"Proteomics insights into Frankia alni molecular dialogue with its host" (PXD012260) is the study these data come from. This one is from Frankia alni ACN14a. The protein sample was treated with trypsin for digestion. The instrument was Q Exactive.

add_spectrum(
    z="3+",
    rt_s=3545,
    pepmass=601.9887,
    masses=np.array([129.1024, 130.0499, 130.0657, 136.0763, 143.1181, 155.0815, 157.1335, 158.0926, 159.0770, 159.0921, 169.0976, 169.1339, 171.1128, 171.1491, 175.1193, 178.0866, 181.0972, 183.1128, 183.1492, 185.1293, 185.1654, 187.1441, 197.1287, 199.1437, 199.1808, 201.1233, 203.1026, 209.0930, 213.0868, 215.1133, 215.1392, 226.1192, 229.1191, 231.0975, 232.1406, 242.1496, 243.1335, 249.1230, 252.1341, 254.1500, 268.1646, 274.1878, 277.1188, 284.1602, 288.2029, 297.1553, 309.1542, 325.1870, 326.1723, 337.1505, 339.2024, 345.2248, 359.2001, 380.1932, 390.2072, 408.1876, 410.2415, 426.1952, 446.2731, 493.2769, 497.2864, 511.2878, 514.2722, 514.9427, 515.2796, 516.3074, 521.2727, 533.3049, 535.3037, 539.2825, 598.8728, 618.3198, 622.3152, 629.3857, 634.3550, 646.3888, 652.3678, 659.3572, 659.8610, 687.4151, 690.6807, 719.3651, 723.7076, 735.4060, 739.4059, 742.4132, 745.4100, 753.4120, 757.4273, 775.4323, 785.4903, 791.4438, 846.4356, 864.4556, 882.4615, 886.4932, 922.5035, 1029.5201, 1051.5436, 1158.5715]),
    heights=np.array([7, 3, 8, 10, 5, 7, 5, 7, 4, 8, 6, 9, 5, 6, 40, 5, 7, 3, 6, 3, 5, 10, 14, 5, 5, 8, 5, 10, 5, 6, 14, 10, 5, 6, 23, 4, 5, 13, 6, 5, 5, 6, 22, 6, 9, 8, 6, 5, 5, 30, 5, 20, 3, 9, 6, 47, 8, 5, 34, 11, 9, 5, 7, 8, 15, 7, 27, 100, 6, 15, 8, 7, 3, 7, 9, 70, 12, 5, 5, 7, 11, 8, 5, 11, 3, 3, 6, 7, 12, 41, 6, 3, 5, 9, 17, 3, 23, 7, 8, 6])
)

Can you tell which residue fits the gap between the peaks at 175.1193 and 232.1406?
The spacing of 57.0213 matches glycine (G), whose residue mass is 57.0215.

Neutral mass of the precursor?
It comes to 1802.944 Da, via (m/z − 1.00728) × 3.

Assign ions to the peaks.
175.12 [y1]; 232.14 [y2]; 345.22 [y3]; 446.27 [y4]; 533.30 [y5]; 646.39 [y6]; 775.43 [y7]; 922.50 [y8]; 1051.54 [y9]; 426.20 [b5]; 539.28 [b6]; 652.37 [b7]; 753.41 [b8]; 882.46 [b9]; 1029.52 [b10]; 1158.57 [b11]; 158.09 [y1-NH3]; 215.11 [y2-NH3]; 757.43 [y7-H2O]; 209.09 [b2-H2O]; 337.15 [b4-H2O]; 408.19 [b5-H2O]; 521.27 [b6-H2O]; 634.36 [b7-H2O]; 735.41 [b8-H2O]; 864.46 [b9-H2O]; 511.29 [a6]; 143.12 [int IG-CO]; 157.13 [int AI-CO]; 169.10 [int PA]; 171.11 [int IG]; 183.11 [int LS-H2O]; 185.13 [int AI]; 187.14 [int LT-CO]; 197.13 [int LT-H2O]; 201.12 [int LS]; 203.10 [int TE-CO]; 213.09 [int TE-H2O]; 215.14 [int LT]; 226.12 [int PAG]; 231.10 [int TE]; 242.15 [int GAI]; 243.13 [int EL]; 249.12 [int EF-CO]; 277.12 [int EF]; 297.16 [int PAGA]; 410.24 [int PAGAI]

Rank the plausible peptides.
EPAGAILTEFELSTIGR (near certain, 99%)

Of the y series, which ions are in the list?
y1, y2, y3, y4, y5, y6, y7, y8 and y9.

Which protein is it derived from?
Uncharacterized protein (FRAAL4517, Q0RH74), residues 65 to 81.